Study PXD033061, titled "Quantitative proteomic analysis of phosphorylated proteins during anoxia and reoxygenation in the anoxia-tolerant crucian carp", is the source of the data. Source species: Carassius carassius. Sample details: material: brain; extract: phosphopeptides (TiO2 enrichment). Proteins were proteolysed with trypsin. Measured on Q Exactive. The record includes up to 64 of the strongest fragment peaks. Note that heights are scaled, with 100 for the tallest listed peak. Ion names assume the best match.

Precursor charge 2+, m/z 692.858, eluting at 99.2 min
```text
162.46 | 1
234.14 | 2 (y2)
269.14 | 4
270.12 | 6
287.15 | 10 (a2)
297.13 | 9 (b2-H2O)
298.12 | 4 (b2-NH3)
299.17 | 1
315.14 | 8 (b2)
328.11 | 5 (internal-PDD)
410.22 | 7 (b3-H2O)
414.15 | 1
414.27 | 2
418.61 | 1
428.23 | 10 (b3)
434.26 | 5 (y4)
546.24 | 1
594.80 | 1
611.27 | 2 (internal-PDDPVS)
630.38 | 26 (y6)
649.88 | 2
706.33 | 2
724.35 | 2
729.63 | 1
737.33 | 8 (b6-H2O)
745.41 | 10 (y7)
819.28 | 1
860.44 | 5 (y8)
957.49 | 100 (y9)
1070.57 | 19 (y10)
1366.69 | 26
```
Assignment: QWLPDDPVSLSK (very high)
PTMs: none
Elemental formula: C63H97N15O20
Calculated mass: 1383.7034 Da
Cleavages seen: 7 of 11
Protein match: Rho GTPase-activating protein 1-like (LOC113106099, A0A6P6PQV5)
Residues: 33-44
Neutral mass: 1383.701 Da